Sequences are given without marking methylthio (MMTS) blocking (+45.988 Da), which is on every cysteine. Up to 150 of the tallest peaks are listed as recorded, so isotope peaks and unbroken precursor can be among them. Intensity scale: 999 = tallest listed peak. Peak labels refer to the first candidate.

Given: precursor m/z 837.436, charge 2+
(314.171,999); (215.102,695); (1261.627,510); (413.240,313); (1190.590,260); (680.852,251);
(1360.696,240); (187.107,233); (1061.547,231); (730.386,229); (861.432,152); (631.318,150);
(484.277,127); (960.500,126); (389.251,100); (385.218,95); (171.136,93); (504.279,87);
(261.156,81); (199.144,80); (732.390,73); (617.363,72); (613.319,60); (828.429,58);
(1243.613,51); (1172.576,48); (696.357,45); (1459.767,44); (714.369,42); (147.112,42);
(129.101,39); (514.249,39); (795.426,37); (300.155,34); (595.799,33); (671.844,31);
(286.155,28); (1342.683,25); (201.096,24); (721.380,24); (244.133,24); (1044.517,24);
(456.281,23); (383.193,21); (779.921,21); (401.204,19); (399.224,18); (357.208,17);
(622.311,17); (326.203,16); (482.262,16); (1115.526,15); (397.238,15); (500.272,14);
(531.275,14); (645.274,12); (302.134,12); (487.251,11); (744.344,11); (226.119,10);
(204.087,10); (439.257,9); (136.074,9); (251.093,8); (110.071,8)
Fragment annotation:
147.11 → y1
261.16 → y2
389.25 → y3
504.28 → y4
617.36 → y5
732.39 → y6
861.43 → y7
960.50 → y8
1061.55 → y9
531.28 → y9++
1190.59 → y10
595.80 → y10++
1261.63 → y11
631.32 → y11++
1360.70 → y12
680.85 → y12++
1459.77 → y13
730.39 → y13++
779.92 → y14++
215.10 → b2
314.17 → b3
413.24 → b4
484.28 → b5
613.32 → b6
714.37 → b7
129.10 → y1-H2O
244.13 → y2-NH3
487.25 → y4-NH3
1044.52 → y9-NH3
1172.58 → y10-H2O
1243.61 → y11-H2O
622.31 → y11-H2O++
1342.68 → y12-H2O
671.84 → y12-H2O++
721.38 → y13-H2O++
696.36 → b7-H2O
795.43 → b8-H2O
187.11 → a2
456.28 → a5
828.43 → parent-H2O++
199.14 → internal-VV
300.16 → internal-VAE
302.13 → internal-AET
399.22 → internal-VVAE
401.20 → internal-VAET
Suggested sequence: DVVVAETVEDIDKNK
Probability: 0.99
Close rivals: -
Modifications: none; Molecular formula: C71H120N18O28; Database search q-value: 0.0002; From protein: Reticulocalbin-3 (HPBE_LOCUS7240, A0A183FJM4); Protein positions: 140-154; Neutral mass: 1672.857 Da; Residues the ladder does not order: none

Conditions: Species: Heligmosomoides polygyrus bakeri. Sample details: material: excretory-secretory products; time: L4 stage (6 days post infection). Digestion: trypsin. The mass spectrometer was LTQ Orbitrap Elite.